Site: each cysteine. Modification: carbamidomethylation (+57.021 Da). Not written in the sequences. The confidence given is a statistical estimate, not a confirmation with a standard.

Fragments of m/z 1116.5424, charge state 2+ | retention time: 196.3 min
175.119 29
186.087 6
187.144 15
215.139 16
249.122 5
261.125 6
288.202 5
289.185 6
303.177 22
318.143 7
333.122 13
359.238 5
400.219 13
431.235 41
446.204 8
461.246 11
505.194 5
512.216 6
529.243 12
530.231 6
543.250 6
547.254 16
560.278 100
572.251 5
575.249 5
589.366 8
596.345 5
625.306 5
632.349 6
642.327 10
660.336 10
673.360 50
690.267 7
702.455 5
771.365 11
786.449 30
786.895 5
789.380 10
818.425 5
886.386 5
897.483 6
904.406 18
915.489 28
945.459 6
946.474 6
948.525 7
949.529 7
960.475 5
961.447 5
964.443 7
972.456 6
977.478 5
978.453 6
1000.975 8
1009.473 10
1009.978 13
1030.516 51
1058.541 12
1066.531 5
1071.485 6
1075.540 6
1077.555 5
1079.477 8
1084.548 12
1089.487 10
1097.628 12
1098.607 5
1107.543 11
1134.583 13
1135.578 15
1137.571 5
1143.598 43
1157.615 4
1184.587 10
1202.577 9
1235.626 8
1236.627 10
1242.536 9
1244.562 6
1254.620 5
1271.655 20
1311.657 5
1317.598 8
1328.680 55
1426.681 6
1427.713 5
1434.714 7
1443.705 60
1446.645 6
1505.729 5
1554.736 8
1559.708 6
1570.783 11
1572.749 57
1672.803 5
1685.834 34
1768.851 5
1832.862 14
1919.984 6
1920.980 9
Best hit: TLGQM[Oxidation]LEDGQLDELIEQQR 0.99
Modified residues: oxidation on M5; Mass error: -1.7 ppm; Intensity explained: 73%
Assignments: [(175.12, "y1"), (186.09, "int(GQ)"), (187.14, "a2"), (215.14, "b2"), (261.13, "int(M[Oxidation]L)"), (303.18, "y2"), (333.12, "int(GQM[Oxidation])"), (400.22, "b4"), (431.24, "y3"), (446.20, "int(LGQM[Oxidation])"), (505.19, "int(M[Oxidation]LED)"), (529.24, "b5-H2O"), (530.23, "b5-NH3"), (543.25, "y4-NH3"), (547.25, "b5"), (560.28, "y4"), (642.33, "b6-H2O"), (660.34, "b6"), (673.36, "y5"), (771.37, "b7-H2O"), (786.45, "y6"), (789.38, "b7"), (897.48, "y7-H2O"), (904.41, "b8"), (915.49, "y7"), (972.46, "y16-NH3++"), (977.48, "y17-CH4SO++"), (1009.47, "y17++"), (1009.98, "y17++ 13C"), (1030.52, "y8"), (1071.49, "b10-H2O"), (1084.55, "parent-CH4SO++"), (1089.49, "b10"), (1107.54, "parent-H2O++"), (1143.60, "y9"), (1202.58, "b11"), (1254.62, "y10-NH3"), (1271.66, "y10"), (1311.66, "y11-NH3"), (1317.60, "b12"), (1328.68, "y11"), (1426.68, "y12-NH3"), (1443.71, "y12"), (1446.65, "b13"), (1554.74, "y13-H2O"), (1572.75, "y13"), (1672.80, "b15"), (1685.83, "y14"), (1832.86, "y15")]

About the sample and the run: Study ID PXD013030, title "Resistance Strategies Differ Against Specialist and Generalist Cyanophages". The sample: organism: Synechococcus; treatment: uninfected. Enzyme: trypsin. Measured on Q Exactive (HCD).